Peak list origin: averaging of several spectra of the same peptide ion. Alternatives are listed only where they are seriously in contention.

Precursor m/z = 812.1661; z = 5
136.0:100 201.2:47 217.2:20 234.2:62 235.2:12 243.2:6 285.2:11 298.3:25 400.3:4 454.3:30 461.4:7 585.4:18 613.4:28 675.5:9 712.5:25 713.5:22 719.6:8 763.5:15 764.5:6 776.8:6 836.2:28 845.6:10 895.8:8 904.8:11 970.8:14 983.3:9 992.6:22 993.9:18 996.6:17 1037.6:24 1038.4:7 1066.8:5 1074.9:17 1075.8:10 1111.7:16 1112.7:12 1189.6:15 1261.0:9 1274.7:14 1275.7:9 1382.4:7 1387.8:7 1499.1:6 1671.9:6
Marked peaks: 234.2 y2 +SK | 613.4 y5 +YTD | 712.5 y6 +V | 996.6 y8 +FH | 1111.7 y9 +D | 1274.7 y10 +Y | 1387.8 y11 +L | 836.2 y14^2 +PAD | 904.8 y15^2 +H | 1261.0 y22^2 | 970.8 y25^3 +NC[+57.0215]D | 1499.1 y26^2 +S | 1037.6 y27^3 +I | 201.2 b2 +EA | 461.4 b4 +YP | 217.2 y2-NH3 | 136.0 imm(Y) | 1112.7 y9 iso1 | 1275.7 y10 iso1
Candidate: EAYPDIQMISNC[+57.0215]DGSSRPLDHPADLYDFHVYTDSK
How sure: 99%
Formula: C176H258N46O61S2
Calculated monoisotopic mass: 4055.7942 Da
Share of listed intensity explained: 60%
Bond coverage: 15 of 34
Stretches of unproven order: E1-A2, Y3-P4, D5-M8, N11-D13, G14-D20, P22-D24, F28-H29, Y31-D33, S34-K35

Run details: This sample is of Zea mays origin. Fragmentation = HCD. Fragment m/z values are accurate only to about 0.5.